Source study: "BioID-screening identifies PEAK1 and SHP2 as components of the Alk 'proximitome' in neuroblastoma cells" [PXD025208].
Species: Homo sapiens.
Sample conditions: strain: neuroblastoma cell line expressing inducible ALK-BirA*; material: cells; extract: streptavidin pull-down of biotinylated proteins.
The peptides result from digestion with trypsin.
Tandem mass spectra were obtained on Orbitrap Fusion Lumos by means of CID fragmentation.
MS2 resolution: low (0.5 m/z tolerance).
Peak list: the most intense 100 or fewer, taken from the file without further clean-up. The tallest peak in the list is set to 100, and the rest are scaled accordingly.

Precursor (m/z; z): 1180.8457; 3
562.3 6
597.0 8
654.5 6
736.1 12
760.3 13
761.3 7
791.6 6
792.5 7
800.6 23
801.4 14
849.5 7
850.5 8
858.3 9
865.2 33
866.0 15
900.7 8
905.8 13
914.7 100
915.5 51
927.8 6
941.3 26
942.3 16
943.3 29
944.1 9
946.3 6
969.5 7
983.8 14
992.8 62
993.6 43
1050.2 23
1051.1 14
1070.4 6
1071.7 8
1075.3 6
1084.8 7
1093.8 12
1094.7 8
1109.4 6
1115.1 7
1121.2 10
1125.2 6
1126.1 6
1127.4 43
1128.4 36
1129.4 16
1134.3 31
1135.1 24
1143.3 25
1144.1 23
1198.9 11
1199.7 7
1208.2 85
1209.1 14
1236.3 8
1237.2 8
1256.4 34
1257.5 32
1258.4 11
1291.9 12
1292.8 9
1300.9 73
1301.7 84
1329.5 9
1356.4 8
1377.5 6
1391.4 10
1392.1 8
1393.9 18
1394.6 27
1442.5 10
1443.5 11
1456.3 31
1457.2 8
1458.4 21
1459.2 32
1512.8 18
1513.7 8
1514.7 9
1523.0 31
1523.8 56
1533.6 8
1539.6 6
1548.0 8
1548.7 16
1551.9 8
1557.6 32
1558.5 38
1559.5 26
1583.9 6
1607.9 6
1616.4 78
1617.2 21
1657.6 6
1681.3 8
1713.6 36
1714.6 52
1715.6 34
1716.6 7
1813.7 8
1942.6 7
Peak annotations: y8 (941.3), y9 +E (1070.4), y10 +G (1127.4), y11 +E (1256.4), y13 +SV (1442.5), y14 +D (1557.6), y16 +GV (1713.6), y22^2 (1391.4), y25^2 +ALE (1548.0), b7 (760.3), b8^2 +K[+304.2071] (597.0), b9^2 +D (654.5), b10^2 +Y (736.1), b11^2 +E (800.6), b12^2 +E (865.2), b13^2 +V (914.7), b14^2 +G (943.3), b15^2 +V (992.8), b16^2 +D (1050.2), b17^2 +S (1093.8), b18^2 +V (1143.3), b20^2 +EG (1236.3), b21^2 +E (1300.9), b22^2 +G (1329.5), b23^2 +E (1393.9), b24^2 +E (1458.4), b25^2 +E (1523.0), y10-H2O (1109.4), b7 isotope (761.3), y8 isotope (942.3), y10 isotope (1128.4), y11 isotope (1257.5), y14 isotope (1558.5)
Best match: EDMAALEK[+304.2071]DYEEVGVDSVEGEGEEEGEEY
Assignment confidence: very strong
Mods: a TMTpro tag on K8
Precursor mass error: +1.3 ppm
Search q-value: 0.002